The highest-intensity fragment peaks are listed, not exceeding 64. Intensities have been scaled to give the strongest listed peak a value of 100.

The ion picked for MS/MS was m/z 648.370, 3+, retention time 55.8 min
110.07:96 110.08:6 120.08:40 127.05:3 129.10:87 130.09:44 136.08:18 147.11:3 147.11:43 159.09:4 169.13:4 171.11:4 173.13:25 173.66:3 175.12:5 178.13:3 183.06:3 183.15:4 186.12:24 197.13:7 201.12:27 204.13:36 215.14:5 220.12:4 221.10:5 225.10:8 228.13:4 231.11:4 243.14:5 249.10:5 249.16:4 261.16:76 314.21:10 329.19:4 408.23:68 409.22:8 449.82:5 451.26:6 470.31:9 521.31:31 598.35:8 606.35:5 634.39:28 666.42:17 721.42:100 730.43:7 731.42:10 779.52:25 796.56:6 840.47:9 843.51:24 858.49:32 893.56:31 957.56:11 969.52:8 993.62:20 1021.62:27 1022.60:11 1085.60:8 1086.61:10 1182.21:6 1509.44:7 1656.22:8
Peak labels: {"immonium H": 110.07, "immonium F": 120.08, "y1-H2O": 129.10, "y1-NH3": 130.09, "y1": 147.11, "a2": 173.13, "y2-H2O": 186.12, "b2": 201.12, "y2": 204.13, "int(HS)": 225.10, "int(LN)": 228.13, "y3-H2O": 243.14, "y3": 261.16, "b3": 314.21, "y4": 408.23, "b4": 470.31, "y5": 521.31, "y6": 634.39, "y7": 721.42, "b6": 730.43, "b7-CH4SO": 779.52, "y8-H2O": 840.47, "b7": 843.51, "y8": 858.49, "b8-CH4SO": 893.56, "b8": 957.56, "y9-NH3": 969.52, "b9-CH4SO": 1021.62}
Candidate: ISIRM(+15.99)LLNQHSLLFGGK [0.99]
Mods: oxidation on M5
Formula: C87H147N25O23S
From protein: [Pyruvate dehydrogenase (acetyl-transferring)] kinase isozyme 1, mitochondrial (PDK1, Q15118)
Location: 189-205
Protein's organism: Homo sapiens
Measured neutral mass: 1942.088 Da

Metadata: This one is from Homo sapiens. The sample was digested using trypsin. For these spectra the fragmentation method was HCD.